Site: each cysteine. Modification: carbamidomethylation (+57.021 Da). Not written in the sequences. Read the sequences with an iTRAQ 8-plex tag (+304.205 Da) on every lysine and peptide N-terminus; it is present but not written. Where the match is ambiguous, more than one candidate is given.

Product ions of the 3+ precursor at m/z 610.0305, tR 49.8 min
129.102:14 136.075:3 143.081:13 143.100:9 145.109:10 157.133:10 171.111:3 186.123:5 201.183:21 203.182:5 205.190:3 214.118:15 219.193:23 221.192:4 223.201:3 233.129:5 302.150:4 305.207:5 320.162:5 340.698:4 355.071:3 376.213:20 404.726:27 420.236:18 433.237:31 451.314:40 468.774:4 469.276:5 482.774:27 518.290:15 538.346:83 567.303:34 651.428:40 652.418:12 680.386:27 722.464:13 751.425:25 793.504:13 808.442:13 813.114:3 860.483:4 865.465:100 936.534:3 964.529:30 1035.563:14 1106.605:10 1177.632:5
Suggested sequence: DFLAGGVAAAISK (confidence 99%)
Mods: only the fixed ones
Molecular formula: C69[13C]14H138N20[15N]2O23
Calculated monoisotopic mass: 1827.0716 Da
Error: -1.0 ppm
Intensity explained: 64%
Cleavages seen: 12 of 12
Neutral mass: 1827.070 Da
Peak assignments:
143.081 internal AA
171.111 internal VA
214.118 internal GGV
420.236 b1
451.314 y1
538.346 y2
567.303 b2
651.428 y3
680.386 b3
722.464 y4
751.425 b4
793.504 y5
808.442 b5
865.465 b6
936.534 a7
964.529 b7
1035.563 b8
1106.605 b9
1177.632 b10

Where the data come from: Protease for the digest: trypsin. Instrument of acquisition: Q Exactive.